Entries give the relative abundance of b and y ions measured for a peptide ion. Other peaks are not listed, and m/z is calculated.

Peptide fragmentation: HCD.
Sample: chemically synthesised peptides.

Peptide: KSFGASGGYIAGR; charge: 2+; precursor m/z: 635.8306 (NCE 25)
    175.12   50 = y_1
    216.13   150 = b_2
    232.14   30 = y_2
    303.18   50 = y_3
    363.20   60 = b_3
    416.26   60 = y_4
    420.22   30 = b_4
    491.26   140 = b_5
    528.27   60 = y_11++
    571.78   40 = y_12++
    578.29   80 = b_6
    635.31   1000 = b_7
    693.37   220 = y_7
    780.40   370 = y_8
    851.44   120 = y_9
    855.40   30 = b_9
    908.46   310 = y_10
    968.48   40 = b_10
    1039.52   30 = b_11
    1055.53   430 = y_11
    1096.54   20 = b_12
    1142.56   590 = y_12

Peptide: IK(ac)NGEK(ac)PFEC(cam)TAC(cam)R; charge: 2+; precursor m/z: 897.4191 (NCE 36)
    175.12   70 = y_1
    284.20   230 = b_2
    335.15   40 = y_2
    398.24   40 = b_3
    406.19   60 = y_3
    455.26   20 = b_4
    507.23   70 = y_4
    520.72   30 = y_8++
    584.30   20 = b_5
    667.27   180 = y_5
    796.31   90 = y_6
    943.38   80 = y_7
    1040.43   1000 = y_8
    1210.53   240 = y_9
    1339.58   50 = y_10
    1396.60   150 = y_11
    1510.64   200 = y_12

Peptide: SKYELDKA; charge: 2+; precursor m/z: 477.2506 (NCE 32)
    216.13   790 = b_2
    218.15   390 = y_2
    333.18   270 = y_3
    369.69   20 = y_6++
    379.20   210 = b_3
    432.73   30 = b_7++
    433.73   200 = y_7++
    446.26   290 = y_4
    508.24   100 = b_4
    575.30   290 = y_5
    621.32   60 = b_5
    736.35   150 = b_6
    738.37   1000 = y_6
    864.45   20 = b_7
    866.46   10 = y_7

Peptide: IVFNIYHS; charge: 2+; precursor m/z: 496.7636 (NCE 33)
    213.16   450 = b_2
    243.11   1000 = y_2
    406.17   450 = y_3
    474.27   40 = b_4
    519.26   190 = y_4
    633.30   300 = y_5
    780.37   900 = y_6
    879.44   210 = y_7

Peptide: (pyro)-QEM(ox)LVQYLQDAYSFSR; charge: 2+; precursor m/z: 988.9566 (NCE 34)
    175.12   40 = y_1
    262.15   40 = y_2
    388.12   1000 = b_3
    409.22   40 = y_3
    496.25   100 = y_4
    501.20   250 = b_4
    600.27   130 = b_5
    659.31   60 = y_5
    728.33   10 = b_6
    730.35   150 = y_6
    845.38   90 = y_7
    891.39   40 = b_7
    973.44   130 = y_8
    1086.52   150 = y_9
    1249.58   210 = y_10
    1377.64   260 = y_11
    1476.71   60 = y_12

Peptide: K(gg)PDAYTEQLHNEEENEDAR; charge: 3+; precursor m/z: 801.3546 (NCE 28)
    175.12   40 = y_1
    246.16   630 = y_2
    340.20   200 = b_2
    361.18   30 = y_3
    455.22   100 = b_3
    524.24   40 = b_8++
    526.26   110 = b_4
    604.27   50 = y_5
    621.75   290 = y_10++
    649.31   180 = b_10++
    678.29   70 = y_11++
    689.33   80 = b_5
    706.33   150 = b_11++
    733.31   100 = y_6
    742.32   70 = y_12++
    770.85   120 = b_12++
    806.85   50 = y_13++
    835.38   40 = b_13++
    857.37   200 = y_14++
    862.35   120 = y_7
    899.90   60 = b_14++
    919.42   60 = b_7
    938.90   210 = y_15++
    974.42   260 = y_16++
    991.40   140 = y_8
    1031.93   500 = y_17++
    1047.47   110 = b_8
    1078.95   320 = b_17++
    1080.46   1000 = y_18++
    1105.44   370 = y_9
    1160.56   110 = b_9
    1242.50   240 = y_10
    1355.58   60 = y_11

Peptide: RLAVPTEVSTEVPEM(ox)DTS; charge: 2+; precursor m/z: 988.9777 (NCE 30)
    341.23   30 = b_3
    440.30   240 = b_4
    469.16   70 = y_4
    598.20   10 = y_5
    638.40   10 = b_6
    695.26   1000 = y_6
    767.44   80 = b_7
    794.32   100 = y_7
    866.51   110 = b_8
    953.54   50 = b_9
    1054.59   40 = b_10
    1183.63   360 = b_11
    1282.70   860 = b_12
    1508.80   20 = b_14
    1537.66   10 = y_14

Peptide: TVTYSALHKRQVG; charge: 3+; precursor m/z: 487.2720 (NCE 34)
    175.11   20 = y_2
    201.12   270 = b_2
    362.71   130 = y_6++
    419.26   50 = y_7++
    454.77   90 = y_8++
    459.27   130 = y_4
    498.29   330 = y_9++
    579.32   40 = b_10++
    579.82   270 = y_10++
    587.36   220 = y_5
    630.35   1000 = y_11++
    679.88   60 = y_12++
    724.42   340 = y_6
    837.51   110 = y_7
    908.54   100 = y_8
    995.57   290 = y_9

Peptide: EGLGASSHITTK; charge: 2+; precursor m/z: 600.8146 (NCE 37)
    147.11   410 = y_1
    187.07   1000 = b_2
    248.16   410 = y_2
    300.16   50 = b_3
    343.70   60 = y_6++
    349.21   700 = y_3
    357.18   40 = b_4
    387.21   200 = y_7++
    422.73   150 = y_8++
    428.21   20 = b_5
    451.24   390 = y_9++
    462.29   380 = y_4
    507.78   100 = y_10++
    536.29   50 = y_11++
    599.35   260 = y_5
    686.38   260 = y_6
    739.34   50 = b_8
    773.42   580 = y_7
    844.45   240 = y_8
    852.42   30 = b_9
    901.47   780 = y_9
    1014.56   40 = y_10
    1071.58   20 = y_11

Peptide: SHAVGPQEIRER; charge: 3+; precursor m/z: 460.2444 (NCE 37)
    175.12   290 = y_1
    198.11   20 = b_4++
    225.10   960 = b_2
    287.18   180 = y_4++
    296.14   300 = b_3
    304.16   70 = y_2
    351.70   20 = y_5++
    395.20   20 = b_4
    415.73   20 = y_6++
    452.23   50 = b_5
    460.26   30 = y_3
    464.25   270 = y_7++
    492.76   740 = y_8++
    542.30   520 = y_9++
    573.35   60 = y_4
    577.82   1000 = y_10++
    702.39   30 = y_5
    830.45   20 = y_6
    927.50   60 = y_7
    984.52   70 = y_8